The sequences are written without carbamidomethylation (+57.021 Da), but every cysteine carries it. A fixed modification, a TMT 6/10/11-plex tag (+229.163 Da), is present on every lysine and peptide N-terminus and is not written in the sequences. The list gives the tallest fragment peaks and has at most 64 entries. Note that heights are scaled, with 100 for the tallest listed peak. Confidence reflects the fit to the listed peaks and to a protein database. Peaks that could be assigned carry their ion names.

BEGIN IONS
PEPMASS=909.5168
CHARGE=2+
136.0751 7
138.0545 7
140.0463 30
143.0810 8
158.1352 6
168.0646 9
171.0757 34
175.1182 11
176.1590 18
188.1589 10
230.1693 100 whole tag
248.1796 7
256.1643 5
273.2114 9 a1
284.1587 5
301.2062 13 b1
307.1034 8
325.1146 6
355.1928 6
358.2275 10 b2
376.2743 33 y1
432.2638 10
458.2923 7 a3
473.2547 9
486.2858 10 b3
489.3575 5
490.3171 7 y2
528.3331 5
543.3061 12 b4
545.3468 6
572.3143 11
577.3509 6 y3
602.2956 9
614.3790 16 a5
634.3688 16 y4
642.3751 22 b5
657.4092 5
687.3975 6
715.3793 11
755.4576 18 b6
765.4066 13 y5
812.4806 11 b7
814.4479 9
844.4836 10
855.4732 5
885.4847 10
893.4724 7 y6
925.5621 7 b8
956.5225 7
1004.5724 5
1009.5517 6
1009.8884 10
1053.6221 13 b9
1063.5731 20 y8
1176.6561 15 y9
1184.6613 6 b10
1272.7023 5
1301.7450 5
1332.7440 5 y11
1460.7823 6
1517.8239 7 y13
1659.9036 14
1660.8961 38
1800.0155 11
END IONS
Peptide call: AGQGVIGLQMGSNK
Confidence: confident, 99%
Mods: only the fixed ones | Molecular formula: C72[13C]8H138N20[15N]2O23S | Explained intensity: 49% | Bond coverage: 13 of 13 | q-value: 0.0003 | Order not fixed by the main ion series: none

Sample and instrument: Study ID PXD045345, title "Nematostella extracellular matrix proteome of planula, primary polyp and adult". The sample derives from Nematostella vectensis. Cleaved with trypsin. The spectra were recorded on Q Exactive.